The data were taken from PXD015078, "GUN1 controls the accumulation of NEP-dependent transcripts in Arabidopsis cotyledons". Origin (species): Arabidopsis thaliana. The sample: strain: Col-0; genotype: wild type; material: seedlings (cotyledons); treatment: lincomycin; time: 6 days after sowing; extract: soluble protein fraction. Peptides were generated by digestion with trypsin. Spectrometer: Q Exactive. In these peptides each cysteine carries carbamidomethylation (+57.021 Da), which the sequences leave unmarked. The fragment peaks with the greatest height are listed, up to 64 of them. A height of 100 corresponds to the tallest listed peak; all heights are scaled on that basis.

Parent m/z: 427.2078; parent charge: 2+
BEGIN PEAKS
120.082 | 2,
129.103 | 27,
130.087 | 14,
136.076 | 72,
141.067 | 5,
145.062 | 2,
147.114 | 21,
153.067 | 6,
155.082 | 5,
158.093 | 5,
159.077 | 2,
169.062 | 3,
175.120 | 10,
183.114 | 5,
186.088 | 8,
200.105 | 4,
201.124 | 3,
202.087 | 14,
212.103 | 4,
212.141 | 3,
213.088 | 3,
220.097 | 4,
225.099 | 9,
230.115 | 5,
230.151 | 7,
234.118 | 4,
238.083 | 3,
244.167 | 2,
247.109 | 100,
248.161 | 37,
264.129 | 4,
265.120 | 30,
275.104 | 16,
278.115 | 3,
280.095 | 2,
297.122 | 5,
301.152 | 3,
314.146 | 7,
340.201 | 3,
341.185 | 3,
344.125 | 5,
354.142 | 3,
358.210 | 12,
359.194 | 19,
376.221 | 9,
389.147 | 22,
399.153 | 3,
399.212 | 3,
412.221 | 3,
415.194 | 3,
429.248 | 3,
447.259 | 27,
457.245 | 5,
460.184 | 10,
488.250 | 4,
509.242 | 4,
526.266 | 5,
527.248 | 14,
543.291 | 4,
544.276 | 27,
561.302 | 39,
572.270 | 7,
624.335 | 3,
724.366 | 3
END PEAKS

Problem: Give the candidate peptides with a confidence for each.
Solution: EYNAQTK (very high, 99%)

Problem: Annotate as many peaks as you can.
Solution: 129.103 y1-H2O | 130.087 y1-NH3 | 136.076 immonium Y | 147.114 y1 | 158.093 int. NA-CO | 186.088 int. NA | 200.105 int. AQ | 212.103 int. QT-H2O | 230.115 int. QT | 230.151 y2-H2O | 248.161 y2 | 265.120 a2 | 275.104 b2-H2O | 278.115 int. YN | 301.152 int. AQT | 314.146 int. NAQ | 358.210 y3-H2O | 359.194 y3-NH3 | 376.221 y3 | 389.147 b3-H2O | 415.194 int. NAQT | 429.248 y4-H2O | 447.259 y4 | 460.184 b4-H2O | 543.291 y5-H2O | 544.276 y5-NH3 | 561.302 y5 | 724.366 y6

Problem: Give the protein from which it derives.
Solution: Plastidial pyruvate kinase 2 (PKP2, Q9FLW9), residues 160 to 166 (shared; other genes: 1).